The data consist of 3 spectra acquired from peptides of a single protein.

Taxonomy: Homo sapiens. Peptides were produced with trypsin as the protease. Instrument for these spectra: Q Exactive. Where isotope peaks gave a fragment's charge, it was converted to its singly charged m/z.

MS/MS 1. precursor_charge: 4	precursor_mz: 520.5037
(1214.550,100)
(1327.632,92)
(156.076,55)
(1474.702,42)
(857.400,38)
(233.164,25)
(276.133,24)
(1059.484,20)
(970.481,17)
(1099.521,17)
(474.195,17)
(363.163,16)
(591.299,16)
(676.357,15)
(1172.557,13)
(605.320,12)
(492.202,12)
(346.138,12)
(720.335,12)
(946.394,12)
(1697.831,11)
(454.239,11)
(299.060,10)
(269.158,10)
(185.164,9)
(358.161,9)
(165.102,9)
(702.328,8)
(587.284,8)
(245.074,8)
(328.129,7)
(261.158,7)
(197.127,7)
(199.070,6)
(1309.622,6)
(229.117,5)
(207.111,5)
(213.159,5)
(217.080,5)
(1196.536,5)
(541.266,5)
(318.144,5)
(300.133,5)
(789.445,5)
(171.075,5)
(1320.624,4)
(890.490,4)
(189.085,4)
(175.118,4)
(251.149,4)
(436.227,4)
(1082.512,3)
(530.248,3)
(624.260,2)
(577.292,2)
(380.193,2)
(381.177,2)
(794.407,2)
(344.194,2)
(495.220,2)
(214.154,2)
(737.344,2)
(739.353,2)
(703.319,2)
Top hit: ESFQIFLDELHEHGQLH [high, 99%]
Matched peaks:
(1214.550,100) y10
(1327.632,92) y11
(156.076,55) y1
(1474.702,42) y12
(857.400,38) y7
(233.164,25) internal IF-CO
(276.133,24) internal FQ
(1059.484,20) n/a
(970.481,17) y8
(1099.521,17) y9
(474.195,17) b4-H2O
(363.163,16) internal SFQ
(591.299,16) y5
(676.357,15) n/a
(1172.557,13) n/a
(605.320,12) n/a
(492.202,12) b4
(346.138,12) b3-H2O
(720.335,12) y6
(946.394,12) n/a
(1697.831,11) y14-H2O
(454.239,11) y4
(299.060,10) n/a
(269.158,10) y2
(185.164,9) n/a
(358.161,9) internal LDE
(165.102,9) n/a
(702.328,8) y6-H2O
(587.284,8) b5-H2O
(245.074,8) internal DE
(328.129,7) n/a
(261.158,7) internal IF
(197.127,7) n/a
(199.070,6) b2-H2O
(1309.622,6) y11-H2O
(229.117,5) internal LD
(207.111,5) n/a
(213.159,5) n/a
(217.080,5) b2
(1196.536,5) y10-H2O
(541.266,5) y9-H2O 2+
(318.144,5) n/a
(300.133,5) n/a
(789.445,5) n/a
(171.075,5) n/a
(1320.624,4) n/a
(890.490,4) n/a
(189.085,4) a2
(175.118,4) n/a
(251.149,4) y2-H2O
(436.227,4) y4-H2O
(1082.512,3) y9-NH3
(530.248,3) n/a
(624.260,2) n/a
(577.292,2) n/a
(380.193,2) y3-NH3
(381.177,2) n/a
(794.407,2) y13 2+
(344.194,2) n/a
(495.220,2) internal DELH
(214.154,2) n/a
(737.344,2) n/a
(739.353,2) n/a
(703.319,2) y6-NH3

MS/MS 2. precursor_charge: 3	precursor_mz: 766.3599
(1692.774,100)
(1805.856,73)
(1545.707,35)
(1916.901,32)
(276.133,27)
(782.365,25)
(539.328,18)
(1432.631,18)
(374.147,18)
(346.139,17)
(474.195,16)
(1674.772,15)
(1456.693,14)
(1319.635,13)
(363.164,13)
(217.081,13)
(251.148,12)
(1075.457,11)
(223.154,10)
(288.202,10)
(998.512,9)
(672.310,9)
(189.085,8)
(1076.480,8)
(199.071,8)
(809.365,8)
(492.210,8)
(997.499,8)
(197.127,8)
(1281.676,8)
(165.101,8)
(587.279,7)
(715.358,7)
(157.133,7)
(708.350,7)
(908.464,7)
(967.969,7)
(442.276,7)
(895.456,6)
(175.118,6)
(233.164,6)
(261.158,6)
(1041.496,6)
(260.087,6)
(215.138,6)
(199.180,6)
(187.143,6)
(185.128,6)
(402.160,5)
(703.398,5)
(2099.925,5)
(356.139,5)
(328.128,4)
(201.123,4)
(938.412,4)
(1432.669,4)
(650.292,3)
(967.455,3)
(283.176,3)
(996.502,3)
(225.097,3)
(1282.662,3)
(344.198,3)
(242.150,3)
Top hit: ESFQIFLDELHEHGQLHSM [high, 99%]
Matched peaks:
(1692.774,100) y14
(1805.856,73) y15
(1545.707,35) y13
(1916.901,32) y16-NH3
(276.133,27) internal FQ
(782.365,25) n/a
(539.328,18) n/a
(1432.631,18) y12
(374.147,18) y3
(346.139,17) b3-H2O
(474.195,16) b4-H2O
(1674.772,15) y14-H2O
(1456.693,14) n/a
(1319.635,13) n/a
(363.164,13) internal SFQ
(217.081,13) b2
(251.148,12) internal LH
(1075.457,11) y9
(223.154,10) internal LH-CO
(288.202,10) n/a
(998.512,9) n/a
(672.310,9) y6
(189.085,8) a2
(1076.480,8) n/a
(199.071,8) b2-H2O
(809.365,8) y7
(492.210,8) b4
(997.499,8) n/a
(197.127,8) n/a
(1281.676,8) n/a
(165.101,8) n/a
(587.279,7) b5-H2O
(715.358,7) n/a
(157.133,7) n/a
(708.350,7) n/a
(908.464,7) n/a
(967.969,7) n/a
(442.276,7) n/a
(895.456,6) n/a
(175.118,6) n/a
(233.164,6) internal IF-CO
(261.158,6) internal IF
(1041.496,6) n/a
(260.087,6) n/a
(215.138,6) n/a
(199.180,6) n/a
(187.143,6) n/a
(185.128,6) n/a
(402.160,5) n/a
(703.398,5) n/a
(2099.925,5) n/a
(356.139,5) y3-H2O
(328.128,4) n/a
(201.123,4) n/a
(938.412,4) y8
(1432.669,4) n/a
(650.292,3) y11-H2O 2+
(967.455,3) y16 2+
(283.176,3) n/a
(996.502,3) n/a
(225.097,3) internal HS
(1282.662,3) n/a
(344.198,3) n/a
(242.150,3) internal QI

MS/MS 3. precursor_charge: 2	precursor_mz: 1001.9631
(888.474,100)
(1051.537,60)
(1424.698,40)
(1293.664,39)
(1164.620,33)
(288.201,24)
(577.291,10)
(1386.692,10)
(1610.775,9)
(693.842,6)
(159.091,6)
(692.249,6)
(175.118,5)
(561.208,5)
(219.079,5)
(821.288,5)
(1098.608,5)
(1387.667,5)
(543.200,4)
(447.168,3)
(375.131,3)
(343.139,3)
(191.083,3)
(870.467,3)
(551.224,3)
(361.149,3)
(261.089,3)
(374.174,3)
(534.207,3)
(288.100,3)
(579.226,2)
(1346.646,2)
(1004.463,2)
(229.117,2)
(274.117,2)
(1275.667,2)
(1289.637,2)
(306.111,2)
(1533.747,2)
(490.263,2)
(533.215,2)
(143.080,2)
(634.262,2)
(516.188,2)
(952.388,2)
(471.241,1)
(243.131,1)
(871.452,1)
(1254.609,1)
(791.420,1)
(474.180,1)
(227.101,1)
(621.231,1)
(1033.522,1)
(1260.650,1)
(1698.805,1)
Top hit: SMSSWMELYPTISSDIR [high, 99%]
Matched peaks:
(888.474,100) y8
(1051.537,60) y9
(1424.698,40) y12
(1293.664,39) y11
(1164.620,33) y10
(288.201,24) y2
(577.291,10) y5
(1386.692,10) n/a
(1610.775,9) y13
(693.842,6) n/a
(159.091,6) Imm-W
(692.249,6) b6-H2O
(175.118,5) y1
(561.208,5) b5-H2O
(219.079,5) b2
(821.288,5) b7-H2O
(1098.608,5) n/a
(1387.667,5) n/a
(543.200,4) n/a
(447.168,3) internal WME
(375.131,3) b4-H2O
(343.139,3) internal SSW-H2O
(191.083,3) a2
(870.467,3) y8-H2O
(551.224,3) a5
(361.149,3) internal SSW
(261.089,3) internal ME
(374.174,3) internal MEL
(534.207,3) n/a
(288.100,3) b3-H2O
(579.226,2) b5
(1346.646,2) n/a
(1004.463,2) n/a
(229.117,2) internal DI
(274.117,2) internal SW
(1275.667,2) n/a
(1289.637,2) n/a
(306.111,2) b3
(1533.747,2) n/a
(490.263,2) y4
(533.215,2) n/a
(143.080,2) n/a
(634.262,2) n/a
(516.188,2) n/a
(952.388,2) b8
(471.241,1) n/a
(243.131,1) internal EL
(871.452,1) y8-NH3
(1254.609,1) n/a
(791.420,1) y7
(474.180,1) n/a
(227.101,1) n/a
(621.231,1) n/a
(1033.522,1) y9-H2O
(1260.650,1) n/a
(1698.805,1) n/a

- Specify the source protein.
  Pre-mRNA-processing factor 40 homolog A (PRPF40A, O75400).

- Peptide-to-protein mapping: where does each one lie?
  ESFQIFLDELHEHGQLH (612-628), ESFQIFLDELHEHGQLHSM (612-630), SMSSWMELYPTISSDIR (629-645).

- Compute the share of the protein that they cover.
  4% (34 of 957 residues).